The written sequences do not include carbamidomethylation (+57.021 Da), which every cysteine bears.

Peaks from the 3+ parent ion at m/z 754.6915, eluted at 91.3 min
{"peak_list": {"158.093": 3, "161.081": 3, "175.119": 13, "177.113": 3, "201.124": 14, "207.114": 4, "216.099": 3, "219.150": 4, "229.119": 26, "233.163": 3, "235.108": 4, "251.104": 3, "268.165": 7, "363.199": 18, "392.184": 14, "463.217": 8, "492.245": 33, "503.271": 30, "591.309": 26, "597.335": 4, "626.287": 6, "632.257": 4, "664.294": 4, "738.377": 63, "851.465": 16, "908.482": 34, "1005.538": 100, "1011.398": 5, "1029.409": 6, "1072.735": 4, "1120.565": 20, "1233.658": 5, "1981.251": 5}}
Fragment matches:
  175.119 y1 +R
  363.199 y3 +ST
  492.245 y4 +E
  591.309 y5 +V
  738.377 y6 +F
  851.465 y7 +L
  908.482 y8 +G
  1005.538 y9 +P
  503.271 y9²⁺
  1120.565 y10 +D
  1233.658 y11 +L
  229.119 b2 +VE
  392.184 b3 +Y
  463.217 b4 +A
  626.287 b5 +Y
  1029.409 b9
  158.093 y1-NH3
  1011.398 b9-H2O
  201.124 a2
  207.114 internal YA-CO
  235.108 internal YA
  251.104 internal YS
  268.165 internal PGL
Suggested sequence: VEYAYSDNSLDPGLFVESTR
Confidence in the match: very high, 99%
PTMs: none | Error: +1.7 ppm | Intensity explained: 93% | Cleavages seen: 14 of 19 | Protein match: Max-like protein X (MLX, Q9UH92) | Residues: 69-88

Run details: The sample derives from Homo sapiens. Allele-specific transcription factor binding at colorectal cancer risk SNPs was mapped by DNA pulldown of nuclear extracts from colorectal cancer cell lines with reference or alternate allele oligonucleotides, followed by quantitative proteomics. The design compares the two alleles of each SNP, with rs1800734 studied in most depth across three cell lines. Protease used: trypsin. Frag. method: HCD.